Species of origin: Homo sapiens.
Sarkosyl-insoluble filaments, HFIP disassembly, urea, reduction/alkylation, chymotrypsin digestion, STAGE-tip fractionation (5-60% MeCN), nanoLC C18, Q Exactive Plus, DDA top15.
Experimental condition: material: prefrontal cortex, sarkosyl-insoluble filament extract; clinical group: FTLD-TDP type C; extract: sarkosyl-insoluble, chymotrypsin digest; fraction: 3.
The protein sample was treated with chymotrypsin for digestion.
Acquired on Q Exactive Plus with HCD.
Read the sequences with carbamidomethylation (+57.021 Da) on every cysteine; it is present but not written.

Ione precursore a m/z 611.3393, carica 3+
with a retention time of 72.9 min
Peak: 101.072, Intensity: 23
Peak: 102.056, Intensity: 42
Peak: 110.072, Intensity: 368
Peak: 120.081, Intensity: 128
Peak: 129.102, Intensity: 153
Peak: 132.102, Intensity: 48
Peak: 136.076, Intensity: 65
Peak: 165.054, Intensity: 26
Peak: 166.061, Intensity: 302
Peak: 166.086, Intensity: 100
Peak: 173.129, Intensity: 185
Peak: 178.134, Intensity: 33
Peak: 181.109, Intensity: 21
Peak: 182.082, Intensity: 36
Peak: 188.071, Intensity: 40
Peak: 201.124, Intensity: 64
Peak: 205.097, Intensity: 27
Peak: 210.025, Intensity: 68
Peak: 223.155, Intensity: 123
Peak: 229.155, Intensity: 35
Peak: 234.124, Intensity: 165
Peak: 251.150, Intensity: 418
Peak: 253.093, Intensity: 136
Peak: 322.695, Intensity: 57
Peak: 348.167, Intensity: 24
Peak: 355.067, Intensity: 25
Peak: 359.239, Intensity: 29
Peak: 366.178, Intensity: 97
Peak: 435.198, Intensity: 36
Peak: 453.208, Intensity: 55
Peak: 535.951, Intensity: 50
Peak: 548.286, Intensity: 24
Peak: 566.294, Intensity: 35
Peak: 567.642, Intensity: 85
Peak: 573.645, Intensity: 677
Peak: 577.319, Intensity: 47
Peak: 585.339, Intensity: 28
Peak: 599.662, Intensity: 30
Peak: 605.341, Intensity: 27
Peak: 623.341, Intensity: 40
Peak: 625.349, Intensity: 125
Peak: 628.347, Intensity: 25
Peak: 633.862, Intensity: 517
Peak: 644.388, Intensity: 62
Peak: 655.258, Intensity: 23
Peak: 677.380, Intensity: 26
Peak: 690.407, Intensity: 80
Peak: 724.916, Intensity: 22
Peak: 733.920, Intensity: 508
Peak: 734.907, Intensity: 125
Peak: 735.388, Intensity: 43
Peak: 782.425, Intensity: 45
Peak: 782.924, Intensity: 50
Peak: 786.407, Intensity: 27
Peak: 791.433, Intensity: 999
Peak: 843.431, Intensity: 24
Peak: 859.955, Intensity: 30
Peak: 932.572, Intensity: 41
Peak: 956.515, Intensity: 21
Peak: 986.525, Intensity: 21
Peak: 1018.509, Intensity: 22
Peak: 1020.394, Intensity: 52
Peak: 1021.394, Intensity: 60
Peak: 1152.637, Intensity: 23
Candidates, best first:
1) IHDSLPPVLTDRERAL, high
Chemical formula: C80H134N24O25 | Calculated mass: 1830.9952 Da | Precursor mass error: +0.5 ppm | Share of listed intensity explained: 72% | Cleavages seen: 9 of 15 | Protein: Ribosomal oxygenase 1 (RIOX1, Q9H6W3) | Protein positions: 506-521 | Measured neutral mass: 1830.996 Da | Residues whose order the peaks leave open: P7-D11, R12-E13, R14-A15
Fragment assignments:
Peak: 101.072, Intensity: 23 <n/a>
Peak: 102.056, Intensity: 42 <Imm-E>
Peak: 110.072, Intensity: 368 <Imm-H>
Peak: 120.081, Intensity: 128 <n/a>
Peak: 129.102, Intensity: 153 <n/a>
Peak: 132.102, Intensity: 48 <y1>
Peak: 136.076, Intensity: 65 <n/a>
Peak: 165.054, Intensity: 26 <n/a>
Peak: 166.061, Intensity: 302 <n/a>
Peak: 166.086, Intensity: 100 <n/a>
Peak: 173.129, Intensity: 185 <int(SL-CO)>
Peak: 178.134, Intensity: 33 <n/a>
Peak: 181.109, Intensity: 21 <n/a>
Peak: 182.082, Intensity: 36 <n/a>
Peak: 188.071, Intensity: 40 <n/a>
Peak: 201.124, Intensity: 64 <int(SL)>
Peak: 205.097, Intensity: 27 <n/a>
Peak: 210.025, Intensity: 68 <n/a>
Peak: 223.155, Intensity: 123 <a2>
Peak: 229.155, Intensity: 35 <n/a>
Peak: 234.124, Intensity: 165 <n/a>
Peak: 251.150, Intensity: 418 <b2>
Peak: 253.093, Intensity: 136 <int(HD)>
Peak: 322.695, Intensity: 57 <y5++>
Peak: 348.167, Intensity: 24 <b3-H2O>
Peak: 355.067, Intensity: 25 <n/a>
Peak: 359.239, Intensity: 29 <y3>
Peak: 366.178, Intensity: 97 <b3>
Peak: 435.198, Intensity: 36 <b4-H2O>
Peak: 453.208, Intensity: 55 <b4>
Peak: 535.951, Intensity: 50 <n/a>
Peak: 548.286, Intensity: 24 <b5-H2O>
Peak: 566.294, Intensity: 35 <b5>
Peak: 567.642, Intensity: 85 <n/a>
Peak: 573.645, Intensity: 677 <y15+++>
Peak: 577.319, Intensity: 47 <n/a>
Peak: 585.339, Intensity: 28 <y10++>
Peak: 599.662, Intensity: 30 <n/a>
Peak: 605.341, Intensity: 27 <parent-H2O+++>
Peak: 623.341, Intensity: 40 <int(PPVLTD)>
Peak: 625.349, Intensity: 125 <y11-NH3++>
Peak: 628.347, Intensity: 25 <n/a>
Peak: 633.862, Intensity: 517 <y11++>
Peak: 644.388, Intensity: 62 <y5>
Peak: 655.258, Intensity: 23 <n/a>
Peak: 677.380, Intensity: 26 <n/a>
Peak: 690.407, Intensity: 80 <y12++>
Peak: 724.916, Intensity: 22 <y13-H2O++>
Peak: 733.920, Intensity: 508 <y13++>
Peak: 734.907, Intensity: 125 <n/a>
Peak: 735.388, Intensity: 43 <n/a>
Peak: 782.425, Intensity: 45 <y14-H2O++>
Peak: 782.924, Intensity: 50 <y14-NH3++>
Peak: 786.407, Intensity: 27 <n/a>
Peak: 791.433, Intensity: 999 <y14++>
Peak: 843.431, Intensity: 24 <y7-NH3>
Peak: 859.955, Intensity: 30 <y15++>
Peak: 932.572, Intensity: 41 <n/a>
Peak: 956.515, Intensity: 21 <y8-NH3>
Peak: 986.525, Intensity: 21 <n/a>
Peak: 1018.509, Intensity: 22 <n/a>
Peak: 1020.394, Intensity: 52 <n/a>
Peak: 1021.394, Intensity: 60 <n/a>
Peak: 1152.637, Intensity: 23 <y10-NH3>